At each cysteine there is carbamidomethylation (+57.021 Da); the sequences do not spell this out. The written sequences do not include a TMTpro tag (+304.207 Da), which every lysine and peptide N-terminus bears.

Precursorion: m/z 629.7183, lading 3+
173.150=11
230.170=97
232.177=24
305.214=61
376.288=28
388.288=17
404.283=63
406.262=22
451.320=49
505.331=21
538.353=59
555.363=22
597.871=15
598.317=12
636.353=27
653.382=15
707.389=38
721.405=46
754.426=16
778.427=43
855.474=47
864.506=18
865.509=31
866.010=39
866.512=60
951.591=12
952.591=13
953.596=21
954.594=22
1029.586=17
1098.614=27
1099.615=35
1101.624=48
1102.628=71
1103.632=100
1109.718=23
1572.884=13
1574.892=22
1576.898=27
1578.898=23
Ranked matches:
1. TTEAAPEKK	0.99
PTMs: only the fixed ones | Chemical formula: C65[13C]21H146N14[15N]6O25 | Theoretical neutral mass: 1886.1295 Da | Error: +1.9 ppm | Matched intensity: 21% | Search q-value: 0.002 | Precursor neutral mass: 1886.133 Da | Specificity: one end was not made by the enzyme | Stretches of unproven order: T2-E3, P6-K8
Peak assignments: 451.32 -> y1, 1109.72 -> y4, 555.36 -> y4²⁺, 406.26 -> b1, 636.35 -> b3, 707.39 -> b4, 778.43 -> b5, 305.21 -> whole tag

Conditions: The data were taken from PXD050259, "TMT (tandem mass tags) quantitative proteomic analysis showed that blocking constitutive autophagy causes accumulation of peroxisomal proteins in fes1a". Organism: Arabidopsis thaliana. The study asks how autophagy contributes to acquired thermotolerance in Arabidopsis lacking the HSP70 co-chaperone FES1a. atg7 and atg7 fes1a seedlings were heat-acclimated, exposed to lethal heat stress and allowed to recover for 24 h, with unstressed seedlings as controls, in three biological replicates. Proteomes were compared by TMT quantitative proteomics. Sample conditions: material: seedlings; medium: MS solid medium. Enzyme: trypsin. The spectra come from Q Exactive HF, and fragmentation was by HCD.